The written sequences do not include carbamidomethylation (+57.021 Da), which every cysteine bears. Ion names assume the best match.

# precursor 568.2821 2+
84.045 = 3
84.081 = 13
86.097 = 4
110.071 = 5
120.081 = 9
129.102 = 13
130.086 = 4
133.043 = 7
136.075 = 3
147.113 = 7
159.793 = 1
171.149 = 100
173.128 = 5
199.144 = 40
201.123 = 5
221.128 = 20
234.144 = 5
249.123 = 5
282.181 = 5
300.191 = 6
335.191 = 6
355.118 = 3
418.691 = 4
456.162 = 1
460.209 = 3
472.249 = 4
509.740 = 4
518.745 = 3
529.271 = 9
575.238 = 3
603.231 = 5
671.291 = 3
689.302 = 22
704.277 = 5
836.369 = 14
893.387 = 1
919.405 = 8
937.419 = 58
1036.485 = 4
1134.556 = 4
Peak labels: 147.113 (y1 +K), 234.144 (y2 +S), 335.191 (y3 +T), 472.249 (y4 +H), 529.271 (y5 +G), 689.302 (y6 +C), 836.369 (y7 +F), 418.691 (y7++), 937.419 (y8 +T), 1036.485 (y9 +V), 518.745 (y9++), 199.144 (b2 +VV), 300.191 (b3 +T), 129.102 (y1-H2O), 130.086 (y1-NH3), 671.291 (y6-H2O), 919.405 (y8-H2O), 460.209 (y8-H2O++), 509.740 (y9-H2O++), 282.181 (b3-H2O), 171.149 (a2), 173.128 (internal VT-CO), 201.123 (internal VT), 221.128 (internal TF-CO), 249.123 (internal TF), 355.118 (internal CGH), 456.162 (internal CGHT), 84.081 (immonium K-NH3), 110.071 (immonium H), 120.081 (immonium F), 133.043 (immonium C(cam))
Match: VVTFCGHTSK
Confidence: 99%
Chemical formula: C49H78N14O15S
Calculated monoisotopic mass: 1134.5492 Da
Precursor mass error: +0.4 ppm
Explained intensity: 93%
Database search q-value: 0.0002
Source protein: Complement C1q subcomponent subunit C (C1QC, P02747)
Protein positions: 189-198
Taxon: Homo sapiens
Neutral mass: 1134.550 Da
Order not fixed by the main ion series: none

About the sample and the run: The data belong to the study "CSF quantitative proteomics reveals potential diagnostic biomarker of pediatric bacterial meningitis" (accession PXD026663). organism=Homo sapiens. Recorded for this sample: material: cerebrospinal fluid. Enzyme used for proteolysis: trypsin. The instrument in this experiment was Q Exactive. Fragment peaks have been charge-reduced to 1+ wherever their charge could be determined.